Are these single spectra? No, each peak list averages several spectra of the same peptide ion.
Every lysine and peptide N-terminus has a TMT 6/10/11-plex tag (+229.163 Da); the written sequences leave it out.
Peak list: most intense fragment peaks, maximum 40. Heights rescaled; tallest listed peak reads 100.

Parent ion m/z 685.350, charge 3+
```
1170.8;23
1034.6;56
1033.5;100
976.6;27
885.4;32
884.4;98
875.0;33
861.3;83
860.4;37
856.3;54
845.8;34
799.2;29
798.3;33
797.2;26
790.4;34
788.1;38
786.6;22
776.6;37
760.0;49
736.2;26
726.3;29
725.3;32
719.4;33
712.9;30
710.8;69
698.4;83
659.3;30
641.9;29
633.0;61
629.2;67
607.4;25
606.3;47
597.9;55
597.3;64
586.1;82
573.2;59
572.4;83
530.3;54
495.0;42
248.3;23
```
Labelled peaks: 606.3 (y4), 719.4 (y5), 790.4 (y6), 861.3 (y7), 976.6 (y8), 1033.5 (y9), 586.1 (y10^2), 856.3 (y14^2), 530.3 (b3), 698.4 (b5), 597.3 (b9^2), 633.0 (b10^2), 725.3 (b12^2), 798.3 (b13^2), 884.4 (b6 or y15^2), 607.4 (y4 13C), 1034.6 (y9 13C)
Rank 1: GGWPAWHGDAALFFHR
Assignment confidence: high
Alternatives: none in contention
Modifications: only the fixed ones; Elemental formula: C96[13C]4H133N26[15N]O21; Calculated mass: 2053.0274 Da; Share of listed intensity explained: 52%; Residues whose order the peaks leave open: G1-G2, P4-A5, F14-R16

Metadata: Sample species: Zea mays. Spectra were acquired by CID fragmentation. Fragment masses are of low resolution, good to about 0.5 m/z.